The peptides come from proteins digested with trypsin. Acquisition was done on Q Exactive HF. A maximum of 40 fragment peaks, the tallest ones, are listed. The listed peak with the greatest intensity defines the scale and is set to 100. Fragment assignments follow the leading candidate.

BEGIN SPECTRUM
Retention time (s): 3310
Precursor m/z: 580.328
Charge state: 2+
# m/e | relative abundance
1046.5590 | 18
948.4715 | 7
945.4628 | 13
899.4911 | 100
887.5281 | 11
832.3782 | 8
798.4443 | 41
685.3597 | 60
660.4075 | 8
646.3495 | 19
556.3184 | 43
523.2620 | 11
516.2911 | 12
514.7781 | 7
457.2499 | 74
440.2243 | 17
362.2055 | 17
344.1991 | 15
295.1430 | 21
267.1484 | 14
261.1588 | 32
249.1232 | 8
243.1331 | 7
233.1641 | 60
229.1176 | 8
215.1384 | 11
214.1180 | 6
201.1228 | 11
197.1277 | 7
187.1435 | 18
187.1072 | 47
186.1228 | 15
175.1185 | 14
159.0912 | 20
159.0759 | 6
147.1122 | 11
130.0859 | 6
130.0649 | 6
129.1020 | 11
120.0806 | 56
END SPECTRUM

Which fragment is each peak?
175.1185 is y1 +R | 457.2499 is y4 +PGQ | 556.3184 is y5 +V | 685.3597 is y6 +E | 798.4443 is y7 +L | 899.4911 is y8 +T | 1046.5590 is y9 +F | 261.1588 is b2 +IF | 362.2055 is b3 +T | 440.2243 is y4-NH3 | 514.7781 is y9-H2O 2+ | 344.1991 is b3-H2O | 233.1641 is a2 | 187.1435 is internal TL-CO | 197.1277 is internal VP | 201.1228 is internal EV-CO | 215.1384 is internal TL | 229.1176 is internal EV | 243.1331 is internal LE | 249.1232 is internal FT | 120.0806 is immonium F

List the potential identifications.
IFTLEVPGQR
ID confidence: almost certain
Could also be: none